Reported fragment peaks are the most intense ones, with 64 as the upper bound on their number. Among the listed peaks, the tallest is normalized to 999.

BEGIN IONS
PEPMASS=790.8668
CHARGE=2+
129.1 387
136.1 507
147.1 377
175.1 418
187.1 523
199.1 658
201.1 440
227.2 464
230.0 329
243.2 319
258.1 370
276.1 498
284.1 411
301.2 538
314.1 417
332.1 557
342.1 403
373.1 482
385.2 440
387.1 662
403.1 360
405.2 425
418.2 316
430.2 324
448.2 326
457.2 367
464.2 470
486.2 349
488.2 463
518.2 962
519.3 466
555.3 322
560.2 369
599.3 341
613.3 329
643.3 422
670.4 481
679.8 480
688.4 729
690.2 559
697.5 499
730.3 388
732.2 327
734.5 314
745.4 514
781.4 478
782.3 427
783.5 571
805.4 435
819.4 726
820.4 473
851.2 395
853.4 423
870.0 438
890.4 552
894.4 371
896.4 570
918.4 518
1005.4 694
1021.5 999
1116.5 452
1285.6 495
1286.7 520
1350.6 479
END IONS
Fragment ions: 147.1 y1 +K, 276.1 y2 +E, 405.2 y3 +E, 518.2 y4 +L, 688.4 y6 +GI, 819.4 y7 +M, 890.4 y8 +A, 1005.4 y9 +D, 187.1 b2 +AD, 301.2 b3 +N, 448.2 b4 +F, 129.1 y1-H2O, 430.2 b4-H2O, 820.4 y7 isotope
Putative peptide: ADNFQDAMGILEEK
Confidence in the match: secure
Elemental formula: C67H105N17O25S
Theoretical neutral mass: 1579.7188 Da
Share of listed intensity explained: 25%
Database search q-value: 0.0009
Specificity: one end was not made by the enzyme
Residues whose order the peaks leave open: A1-D2, G9-I10

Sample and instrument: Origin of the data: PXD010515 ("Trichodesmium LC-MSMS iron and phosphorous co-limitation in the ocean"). The biological source of the sample is Trichodesmium erythraeum IMS101. Recorded for this sample: strain: IMS101. Proteolytic enzyme: trypsin. The peptides were measured on Orbitrap Fusion. Fragments were measured at unit resolution, so match them within 0.5 m/z.